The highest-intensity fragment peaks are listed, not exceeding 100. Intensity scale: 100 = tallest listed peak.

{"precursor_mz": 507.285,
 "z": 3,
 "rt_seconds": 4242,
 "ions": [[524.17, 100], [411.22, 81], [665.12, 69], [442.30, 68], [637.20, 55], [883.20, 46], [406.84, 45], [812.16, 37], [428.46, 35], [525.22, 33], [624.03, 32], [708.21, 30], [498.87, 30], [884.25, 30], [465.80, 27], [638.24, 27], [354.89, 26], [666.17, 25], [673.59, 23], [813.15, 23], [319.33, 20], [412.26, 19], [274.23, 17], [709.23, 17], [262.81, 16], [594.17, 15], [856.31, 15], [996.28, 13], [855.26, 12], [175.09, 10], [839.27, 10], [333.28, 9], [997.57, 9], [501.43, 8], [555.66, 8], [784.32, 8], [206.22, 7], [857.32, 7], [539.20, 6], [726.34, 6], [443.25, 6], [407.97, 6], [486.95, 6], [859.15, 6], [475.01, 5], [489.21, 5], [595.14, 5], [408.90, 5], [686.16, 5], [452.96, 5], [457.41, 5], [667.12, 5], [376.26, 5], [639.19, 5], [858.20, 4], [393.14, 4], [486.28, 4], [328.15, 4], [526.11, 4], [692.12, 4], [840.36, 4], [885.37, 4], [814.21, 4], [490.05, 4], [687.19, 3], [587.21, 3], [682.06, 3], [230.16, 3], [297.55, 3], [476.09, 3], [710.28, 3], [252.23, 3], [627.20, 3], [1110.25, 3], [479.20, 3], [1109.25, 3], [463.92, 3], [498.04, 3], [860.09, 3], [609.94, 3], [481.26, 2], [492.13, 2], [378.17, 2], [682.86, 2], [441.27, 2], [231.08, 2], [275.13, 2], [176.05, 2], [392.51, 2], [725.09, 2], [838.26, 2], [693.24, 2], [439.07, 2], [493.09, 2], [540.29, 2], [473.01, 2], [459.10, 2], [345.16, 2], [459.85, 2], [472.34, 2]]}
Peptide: [TMT6plex]-FC[Carbamidomethyl]GAFAILHVR - 99%
Calculated mass: 1518.8332 Da
Matched intensity: 75%
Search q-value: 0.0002
Observed mass: 1518.833 Da
Fragment annotation:
  175.09 y1
  262.81 y4++
  319.33 y5++
  354.89 y6++
  406.84 b5++
  411.22 y3
  412.26 y3 13C
  428.46 y7++
  442.30 b6++
  492.13 y9++
  498.87 b7++
  501.43 precursor-H2O+++
  524.17 y4
  525.22 y4 13C
  555.66 b8++
  594.17 b3
  595.14 b3 13C
  624.03 b9++
  637.20 y5
  638.24 y5 13C
  665.12 b4
  666.17 b4 13C
  673.59 b10++
  708.21 y6
  709.23 y6 13C
  812.16 b5
  813.15 b5 13C
  855.26 y7
  883.20 b6
  884.25 b6 13C
  996.28 b7

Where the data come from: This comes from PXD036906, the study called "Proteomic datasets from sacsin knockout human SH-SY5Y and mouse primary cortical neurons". The sample was obtained from Mus musculus. Cleaved with trypsin. Fragmentation method: CID. Fragments were measured at unit resolution, so match them within 0.5 m/z.